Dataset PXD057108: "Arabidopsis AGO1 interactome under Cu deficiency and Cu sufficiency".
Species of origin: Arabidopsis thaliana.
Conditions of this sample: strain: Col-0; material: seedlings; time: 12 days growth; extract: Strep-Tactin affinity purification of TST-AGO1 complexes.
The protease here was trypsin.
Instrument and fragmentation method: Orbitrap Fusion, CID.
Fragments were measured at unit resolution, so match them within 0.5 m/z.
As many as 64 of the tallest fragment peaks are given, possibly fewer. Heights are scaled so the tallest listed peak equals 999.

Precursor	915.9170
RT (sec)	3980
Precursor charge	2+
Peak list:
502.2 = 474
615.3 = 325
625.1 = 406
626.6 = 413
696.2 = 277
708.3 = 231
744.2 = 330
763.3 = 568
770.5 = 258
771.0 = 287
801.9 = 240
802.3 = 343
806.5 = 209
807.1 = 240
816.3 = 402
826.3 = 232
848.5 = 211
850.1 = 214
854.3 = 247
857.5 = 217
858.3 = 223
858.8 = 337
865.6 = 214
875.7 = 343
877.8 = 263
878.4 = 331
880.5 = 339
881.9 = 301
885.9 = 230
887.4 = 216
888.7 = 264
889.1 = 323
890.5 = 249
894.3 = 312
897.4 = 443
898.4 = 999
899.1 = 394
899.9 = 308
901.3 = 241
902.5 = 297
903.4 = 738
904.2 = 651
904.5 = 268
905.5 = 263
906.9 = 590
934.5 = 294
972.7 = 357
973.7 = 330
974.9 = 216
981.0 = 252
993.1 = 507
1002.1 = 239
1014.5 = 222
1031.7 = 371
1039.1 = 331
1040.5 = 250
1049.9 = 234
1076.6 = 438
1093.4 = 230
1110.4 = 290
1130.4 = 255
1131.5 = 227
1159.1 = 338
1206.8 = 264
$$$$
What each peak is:
- 502.2: y4
- 615.3: y5 +I
- 744.2: y6 +E
- 857.5: y7 +L
- 972.7: y8 +D
- 1206.8: y10 +AY
- 625.1: b5
- 696.2: b6 +A
- 906.9: parent-H2O²⁺
Shortlist: {"C(cam)EGYDAYDLEILVDR": "secure"}
PTMs: carbamidomethylation on C1 | Error: +2.9 ppm | Matched intensity: 15% | Cleavages seen: 7 of 14 | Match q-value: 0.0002 | Observed mass: 1829.819 Da | Order not fixed by the main ion series: C1-D5, L12-R15